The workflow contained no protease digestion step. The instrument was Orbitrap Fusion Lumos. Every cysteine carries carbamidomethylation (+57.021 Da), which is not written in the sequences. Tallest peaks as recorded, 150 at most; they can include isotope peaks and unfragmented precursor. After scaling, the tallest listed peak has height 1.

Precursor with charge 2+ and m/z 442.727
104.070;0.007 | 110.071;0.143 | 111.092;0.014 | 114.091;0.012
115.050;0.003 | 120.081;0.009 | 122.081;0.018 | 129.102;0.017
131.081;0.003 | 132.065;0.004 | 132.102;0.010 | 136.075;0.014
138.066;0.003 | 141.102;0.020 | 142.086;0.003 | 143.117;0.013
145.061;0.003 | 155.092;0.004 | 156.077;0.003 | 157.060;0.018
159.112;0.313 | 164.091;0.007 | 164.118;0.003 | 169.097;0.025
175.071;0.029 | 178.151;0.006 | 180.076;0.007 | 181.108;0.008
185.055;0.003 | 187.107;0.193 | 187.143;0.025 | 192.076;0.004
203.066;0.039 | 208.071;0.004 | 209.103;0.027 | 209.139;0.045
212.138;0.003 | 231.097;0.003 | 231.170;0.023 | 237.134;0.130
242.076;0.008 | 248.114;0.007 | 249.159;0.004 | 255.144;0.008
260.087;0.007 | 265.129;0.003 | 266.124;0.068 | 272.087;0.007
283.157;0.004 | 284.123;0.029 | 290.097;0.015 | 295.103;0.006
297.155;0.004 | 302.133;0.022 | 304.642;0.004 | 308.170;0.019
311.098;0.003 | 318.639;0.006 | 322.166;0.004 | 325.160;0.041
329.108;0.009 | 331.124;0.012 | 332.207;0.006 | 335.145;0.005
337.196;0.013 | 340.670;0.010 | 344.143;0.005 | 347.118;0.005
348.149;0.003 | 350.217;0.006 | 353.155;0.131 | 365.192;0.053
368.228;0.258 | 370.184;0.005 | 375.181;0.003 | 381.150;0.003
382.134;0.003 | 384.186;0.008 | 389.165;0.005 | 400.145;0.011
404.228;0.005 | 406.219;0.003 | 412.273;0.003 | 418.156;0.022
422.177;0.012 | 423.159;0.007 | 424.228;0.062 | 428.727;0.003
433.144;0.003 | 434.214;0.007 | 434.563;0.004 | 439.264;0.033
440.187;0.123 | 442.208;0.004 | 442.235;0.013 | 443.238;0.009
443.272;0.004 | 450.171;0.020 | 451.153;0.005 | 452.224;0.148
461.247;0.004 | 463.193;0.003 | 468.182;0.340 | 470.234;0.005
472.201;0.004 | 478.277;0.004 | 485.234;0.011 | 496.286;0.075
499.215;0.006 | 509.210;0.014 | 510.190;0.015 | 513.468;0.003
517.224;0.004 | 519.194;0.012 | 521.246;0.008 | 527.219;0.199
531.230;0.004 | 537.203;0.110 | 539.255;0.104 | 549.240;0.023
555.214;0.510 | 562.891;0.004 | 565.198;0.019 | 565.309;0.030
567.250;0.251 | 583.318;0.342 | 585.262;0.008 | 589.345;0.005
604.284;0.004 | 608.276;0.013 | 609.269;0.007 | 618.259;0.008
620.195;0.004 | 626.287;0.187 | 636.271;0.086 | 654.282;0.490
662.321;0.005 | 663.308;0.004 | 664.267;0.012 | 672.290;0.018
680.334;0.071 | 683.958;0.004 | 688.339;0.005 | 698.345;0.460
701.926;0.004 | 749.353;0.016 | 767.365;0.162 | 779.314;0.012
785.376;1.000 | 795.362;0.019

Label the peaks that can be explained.
132.10: y1 +L, 231.17: y2 +V, 368.23: y3 +H, 439.26: y4 +A, 496.29: y5 +G, 583.32: y6 +S, 698.35: y7 +D, 785.38: y8 +S, 187.11: b2 +VS, 302.13: b3 +D, 389.17: b4 +S, 517.22: b6 +GA, 654.28: b7 +H, 114.09: y1-18, 350.22: y3-18, 565.31: y6-18, 283.16: y6-18(2+), 680.33: y7-18, 340.67: y7-18(2+), 767.37: y8-18, 384.19: y8-18(2+), 169.10: b2-18, 284.12: b3-18, 499.22: b6-18, 636.27: b7-18, 318.64: b7-18(2+), 159.11: a2, 626.29: a7, 434.21: parent-17(2+), 145.06: internal-SG, 175.07: internal-SD-28, 181.11: internal-AH-28, 185.06: internal-SD-18, 203.07: internal-SD, 209.10: internal-AH, 209.14: internal-HV-28, 237.13: internal-HV, 242.08: internal-DSG-18, 260.09: internal-DSG, 266.12: internal-GAH, 272.09: internal-SDS-18, 290.10: internal-SDS, 308.17: internal-AHV, 331.12: internal-DSGA, 347.12: internal-SDSG, 353.16: internal-SGAH, 365.19: internal-GAHV, 110.07: immonium H

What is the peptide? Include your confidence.
VSDSGAHVL (confident, 99%)

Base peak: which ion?
Assignment for m/z 785.376: y8, i.e. the last 8 residues (SDSGAHVL), charge 1+.

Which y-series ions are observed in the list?
y1, y2, y3, y4, y5, y6, y7 and y8.

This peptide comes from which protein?
Integrator complex subunit 13 (INTS13, Q9NVM9, Homo sapiens), residues 80 to 88.